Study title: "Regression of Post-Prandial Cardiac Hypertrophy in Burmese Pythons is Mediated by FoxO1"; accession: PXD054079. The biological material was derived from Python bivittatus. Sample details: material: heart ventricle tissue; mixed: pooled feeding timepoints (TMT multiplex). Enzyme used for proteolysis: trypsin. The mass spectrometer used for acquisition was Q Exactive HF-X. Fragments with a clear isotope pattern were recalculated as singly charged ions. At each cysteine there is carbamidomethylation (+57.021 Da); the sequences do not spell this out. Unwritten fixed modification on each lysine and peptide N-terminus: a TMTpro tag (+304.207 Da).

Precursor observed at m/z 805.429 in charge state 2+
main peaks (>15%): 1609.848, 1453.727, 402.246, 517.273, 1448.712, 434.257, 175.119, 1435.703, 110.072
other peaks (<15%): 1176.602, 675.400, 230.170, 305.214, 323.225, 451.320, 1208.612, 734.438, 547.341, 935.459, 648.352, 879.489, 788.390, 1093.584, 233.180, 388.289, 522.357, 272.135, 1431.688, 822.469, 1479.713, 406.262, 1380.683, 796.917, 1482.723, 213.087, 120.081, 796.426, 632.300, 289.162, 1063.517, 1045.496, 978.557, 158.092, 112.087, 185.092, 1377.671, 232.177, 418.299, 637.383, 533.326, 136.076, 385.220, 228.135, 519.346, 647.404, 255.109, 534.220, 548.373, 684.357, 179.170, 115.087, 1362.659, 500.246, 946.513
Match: ELQFGVDDINR
Estimated confidence: 99%
Next best: nothing close
PTMs: only the fixed ones; Calculated mass: 1608.8432 Da; Intensity explained: 54%; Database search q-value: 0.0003; Species: Python bivittatus; Precursor neutral mass: 1608.843 Da
Ion assignments:
  112.087 Imm-R-NH3
  120.081 Imm-F
  158.092 y1-NH3
  175.119 y1
  272.135 y2-NH3
  289.162 y2
  305.214 cleaved tag
  385.220 y3-NH3
  402.246 y3
  406.262 a1
  434.257 b1
  500.246 y4-NH3
  517.273 y4
  519.346 a2
  547.341 b2
  632.300 y5
  647.404 a3
  675.400 b3
  788.390 y7
  796.426 precursor-H2O 2+
  796.917 precursor-NH3 2+
  822.469 b4
  879.489 b5
  935.459 y8
  978.557 b6
  1063.517 y9
  1093.584 b7
  1176.602 y10
  1208.612 b8
  1609.848 precursor